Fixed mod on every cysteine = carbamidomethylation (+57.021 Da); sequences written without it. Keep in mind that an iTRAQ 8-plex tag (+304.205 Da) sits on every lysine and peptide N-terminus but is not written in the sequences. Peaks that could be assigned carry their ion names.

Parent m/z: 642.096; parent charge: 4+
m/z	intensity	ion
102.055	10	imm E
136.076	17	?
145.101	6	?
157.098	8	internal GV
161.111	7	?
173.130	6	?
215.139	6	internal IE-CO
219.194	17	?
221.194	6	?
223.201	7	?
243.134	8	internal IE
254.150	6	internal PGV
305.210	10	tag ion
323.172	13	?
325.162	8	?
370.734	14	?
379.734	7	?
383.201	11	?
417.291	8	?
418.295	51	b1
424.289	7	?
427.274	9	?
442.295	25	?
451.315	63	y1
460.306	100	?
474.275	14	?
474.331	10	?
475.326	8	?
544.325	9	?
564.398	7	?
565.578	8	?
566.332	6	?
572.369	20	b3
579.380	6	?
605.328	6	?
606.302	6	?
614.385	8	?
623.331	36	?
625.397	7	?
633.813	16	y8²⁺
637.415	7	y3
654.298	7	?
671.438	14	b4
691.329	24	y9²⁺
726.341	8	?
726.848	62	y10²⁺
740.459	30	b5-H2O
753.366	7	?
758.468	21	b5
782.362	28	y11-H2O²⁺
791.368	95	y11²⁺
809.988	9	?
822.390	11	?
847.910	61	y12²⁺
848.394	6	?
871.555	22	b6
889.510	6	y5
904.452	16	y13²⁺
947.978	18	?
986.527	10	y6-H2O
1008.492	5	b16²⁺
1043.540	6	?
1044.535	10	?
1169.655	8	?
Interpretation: LPGVSLIEADFDDHDSVK
Match probability: 99%
Modified residues: only the fixed ones | Cleavages seen: 13 of 17 | Protein match: NmrA-like domain-containing protein (PTTT1_LOCUS7629, A0A8J9S3J2) | Residues: 52-69 | Neutral mass: 2564.355 Da

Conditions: The material is from Phaeodactylum tricornutum. Recorded for this sample: material: cells. Proteins were cut into peptides with trypsin. Instrument = LTQ Orbitrap Velos.